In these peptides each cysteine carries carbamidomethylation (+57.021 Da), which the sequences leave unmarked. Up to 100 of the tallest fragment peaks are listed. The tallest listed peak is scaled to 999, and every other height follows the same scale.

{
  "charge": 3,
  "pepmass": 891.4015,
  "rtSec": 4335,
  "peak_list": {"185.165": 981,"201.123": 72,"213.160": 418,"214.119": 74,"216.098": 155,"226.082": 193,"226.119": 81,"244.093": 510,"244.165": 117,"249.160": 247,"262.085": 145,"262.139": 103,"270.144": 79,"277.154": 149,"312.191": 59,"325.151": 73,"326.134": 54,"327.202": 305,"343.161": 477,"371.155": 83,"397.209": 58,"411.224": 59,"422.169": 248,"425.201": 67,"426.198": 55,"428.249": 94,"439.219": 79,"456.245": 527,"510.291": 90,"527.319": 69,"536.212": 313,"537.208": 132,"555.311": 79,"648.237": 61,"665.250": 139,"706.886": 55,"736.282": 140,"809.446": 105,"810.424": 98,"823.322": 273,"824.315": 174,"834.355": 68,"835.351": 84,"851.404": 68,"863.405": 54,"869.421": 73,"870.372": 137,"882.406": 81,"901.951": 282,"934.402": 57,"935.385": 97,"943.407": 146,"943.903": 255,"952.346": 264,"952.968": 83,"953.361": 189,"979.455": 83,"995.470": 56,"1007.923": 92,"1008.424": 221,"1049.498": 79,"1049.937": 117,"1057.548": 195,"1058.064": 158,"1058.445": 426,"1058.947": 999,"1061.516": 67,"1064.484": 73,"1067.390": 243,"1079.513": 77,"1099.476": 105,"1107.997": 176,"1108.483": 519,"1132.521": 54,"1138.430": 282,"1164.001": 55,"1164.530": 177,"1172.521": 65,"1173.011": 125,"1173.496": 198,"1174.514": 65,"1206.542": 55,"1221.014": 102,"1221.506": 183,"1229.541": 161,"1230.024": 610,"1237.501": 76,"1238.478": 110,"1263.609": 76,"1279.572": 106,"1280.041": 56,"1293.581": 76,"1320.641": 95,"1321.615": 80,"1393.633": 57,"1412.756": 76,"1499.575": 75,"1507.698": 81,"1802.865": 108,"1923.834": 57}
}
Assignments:
a2	185.165
b2	213.160
y2	262.139
int(VNE-18)	325.151
b3	327.202
int(VNE)	343.161
y3	422.169
a4	428.249
b4-17	439.219
b4	456.245
a5	527.319
y4	536.212
b5	555.311
y5	665.250
y6	736.282
y7	823.322
y14^2	835.351
y16-18^2	935.385
b18-18^2	995.470
y9	1067.390
y10	1138.430
y20^2	1173.496
y21-18^2	1221.506
y11	1237.501
y22^2	1280.041
Hits:
#1 LVNEVTEFAK[+43.0058]TCVADESAENCDK (confidence 0.75)
#2 anything else (confidence 0.25)

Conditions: Source organism: Homo sapiens. Experimental condition: material: wound fluid; clinical group: fingertip amputation wound; treatment: silicone finger cap. The protease used was trypsin. Data were collected on Q Exactive HF.